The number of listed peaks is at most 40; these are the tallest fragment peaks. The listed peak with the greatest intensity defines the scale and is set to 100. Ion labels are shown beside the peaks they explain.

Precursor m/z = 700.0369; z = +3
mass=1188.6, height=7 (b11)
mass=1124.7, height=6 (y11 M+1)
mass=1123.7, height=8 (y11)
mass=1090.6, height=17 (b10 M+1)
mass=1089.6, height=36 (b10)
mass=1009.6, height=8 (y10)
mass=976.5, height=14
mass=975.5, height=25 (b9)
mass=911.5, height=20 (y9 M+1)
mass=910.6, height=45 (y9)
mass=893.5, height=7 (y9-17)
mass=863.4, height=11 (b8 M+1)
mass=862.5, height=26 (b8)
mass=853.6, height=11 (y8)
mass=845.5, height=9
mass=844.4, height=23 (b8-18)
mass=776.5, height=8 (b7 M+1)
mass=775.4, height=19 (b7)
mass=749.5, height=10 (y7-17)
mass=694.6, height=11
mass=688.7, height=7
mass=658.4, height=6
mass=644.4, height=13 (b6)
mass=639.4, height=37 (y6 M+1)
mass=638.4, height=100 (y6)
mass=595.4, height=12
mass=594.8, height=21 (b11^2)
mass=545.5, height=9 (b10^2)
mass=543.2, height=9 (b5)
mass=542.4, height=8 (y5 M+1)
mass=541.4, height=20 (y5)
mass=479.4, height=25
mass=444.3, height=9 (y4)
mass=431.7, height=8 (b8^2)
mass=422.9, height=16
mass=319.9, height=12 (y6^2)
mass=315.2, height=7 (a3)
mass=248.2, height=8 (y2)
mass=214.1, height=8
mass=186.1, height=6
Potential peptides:
1) RADVTTMSINVGSQPPPVTK (firm)
Modified residues: none | Formula: C89H152N26O30S | Calculated mass: 2097.0888 Da | Precursor error: +0.0 ppm | Explained intensity: 83% | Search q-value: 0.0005

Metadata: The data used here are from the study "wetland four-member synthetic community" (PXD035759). Sample details: organism: Ruminiclostridium cellulolyticum + Desulfovibrio vulgaris + Methanospirillum hungatei + Methanosaeta concilii; strain: H10 + Hildenborough + JF-1 + GP6; material: cells (quad-culture cell pellet); medium: modified VM medium with 10 g/L cellulose. The proteins were cleaved with trypsin. Mass spectrometer: LTQ Orbitrap Elite. Fragmentation method: HCD. Fragment m/z values are accurate only to about 0.5.